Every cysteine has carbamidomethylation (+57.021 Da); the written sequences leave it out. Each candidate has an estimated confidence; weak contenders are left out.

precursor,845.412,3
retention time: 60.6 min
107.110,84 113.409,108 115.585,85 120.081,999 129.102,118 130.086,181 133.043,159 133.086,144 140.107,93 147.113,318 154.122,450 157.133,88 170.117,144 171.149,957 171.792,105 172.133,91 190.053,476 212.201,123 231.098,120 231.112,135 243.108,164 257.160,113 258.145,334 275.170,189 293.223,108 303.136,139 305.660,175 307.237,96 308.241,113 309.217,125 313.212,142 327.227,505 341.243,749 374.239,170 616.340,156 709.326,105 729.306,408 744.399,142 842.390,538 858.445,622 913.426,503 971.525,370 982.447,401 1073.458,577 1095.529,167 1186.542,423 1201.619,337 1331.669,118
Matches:
1. (ac)-M(ox)IASHMIACLFTELNQNQVQK (95%)
Modifications: acetylation on the N-terminus and oxidation on M1
Elemental formula: C108H176N30O34S3
Species: Mus musculus
Residues the ladder does not order: A3-M6, T12-E13, N17-Q18
Annotation:
107.110,84 [unknown] 113.409,108 [unknown] 115.585,85 [unknown] 120.081,999 [F immonium] 129.102,118 [y1-H2O] 130.086,181 [y1-NH3] 133.043,159 [C(cam) immonium] 133.086,144 [unknown] 140.107,93 [unknown] 147.113,318 [y1] 154.122,450 [unknown] 157.133,88 [unknown] 170.117,144 [unknown] 171.149,957 [unknown] 171.792,105 [unknown] 172.133,91 [unknown] 190.053,476 [b1] 212.201,123 [unknown] 231.098,120 [internal TE] 231.112,135 [unknown] 243.108,164 [internal NQ] 257.160,113 [y2-H2O] 258.145,334 [y2-NH3] 275.170,189 [y2] 293.223,108 [unknown] 303.136,139 [b2] 305.660,175 [unknown] 307.237,96 [unknown] 308.241,113 [unknown] 309.217,125 [unknown] 313.212,142 [unknown] 327.227,505 [unknown] 341.243,749 [unknown] 374.239,170 [y3] 616.340,156 [y5] 709.326,105 [unknown] 729.306,408 [b6] 744.399,142 [y6] 842.390,538 [b7] 858.445,622 [y7] 913.426,503 [b8] 971.525,370 [y8] 982.447,401 [unknown] 1073.458,577 [b9] 1095.529,167 [unknown] 1186.542,423 [b10] 1201.619,337 [y10] 1331.669,118 [y11-NH3]

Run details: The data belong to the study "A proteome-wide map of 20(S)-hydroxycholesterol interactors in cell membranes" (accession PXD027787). The sample originates from Mus musculus. Experimental condition: strain: NIH3T3; material: cell lysate; extract: biotinylated 20(S)-hydroxycholesterol probe pulldown. Digestion protease: trypsin. The experiment used HCD for fragmentation.